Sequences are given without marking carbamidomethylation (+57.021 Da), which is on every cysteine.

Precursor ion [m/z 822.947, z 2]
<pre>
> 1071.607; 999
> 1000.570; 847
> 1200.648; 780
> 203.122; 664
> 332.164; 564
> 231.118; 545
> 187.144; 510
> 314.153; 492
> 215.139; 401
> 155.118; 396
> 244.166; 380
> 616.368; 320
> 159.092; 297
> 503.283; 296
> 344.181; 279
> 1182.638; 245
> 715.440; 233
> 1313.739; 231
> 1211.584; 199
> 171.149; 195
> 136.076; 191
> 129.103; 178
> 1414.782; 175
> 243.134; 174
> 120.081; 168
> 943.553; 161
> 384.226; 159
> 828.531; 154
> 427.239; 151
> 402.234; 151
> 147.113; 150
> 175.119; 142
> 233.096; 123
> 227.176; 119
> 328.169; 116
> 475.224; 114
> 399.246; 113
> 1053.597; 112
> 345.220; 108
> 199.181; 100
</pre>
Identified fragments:
mz,ion
147.113,y1 +K
244.166,y2 +P
402.234,y4 +GT
503.283,y5 +T
616.368,y6 +L
715.440,y7 +V
943.553,y9 +DI
1000.570,y10 +G
1071.607,y11 +A
1200.648,y12 +E
1313.739,y13 +L
1414.782,y14 +T
231.118,b2 +VM
332.164,b3 +T
129.103,y1-H2O
384.226,y4-H2O
1053.597,y11-H2O
1182.638,y12-H2O
314.153,b3-H2O
427.239,b4-H2O
203.122,a2
187.144,int. TL-CO
215.139,int. TL
233.096,int. MT
243.134,int. LE
344.181,int. TLE
475.224,int. MTLE
Rank 1: VMTLEAGDIVLTGTPK (99%)
Molecular formula: C72H125N17O24S | Monoisotopic mass: 1643.8804 Da | Backbone bonds with an ion: 12 of 15 | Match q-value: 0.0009

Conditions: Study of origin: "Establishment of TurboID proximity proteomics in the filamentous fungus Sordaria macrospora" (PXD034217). Material from Sordaria macrospora was analysed. Sample conditions: material: mycelium; medium: Sordaria Westergaard's medium with 50 nM biotin and 40 mg/L arginine; time: 4 days growth; treatment: biotin boost 10 µM, 30 min; extract: biotin affinity purification (Strep-Tactin). Proteolytic enzyme: trypsin. The spectra were recorded on Q Exactive HF. Note that fragments of known charge are reported as if singly charged.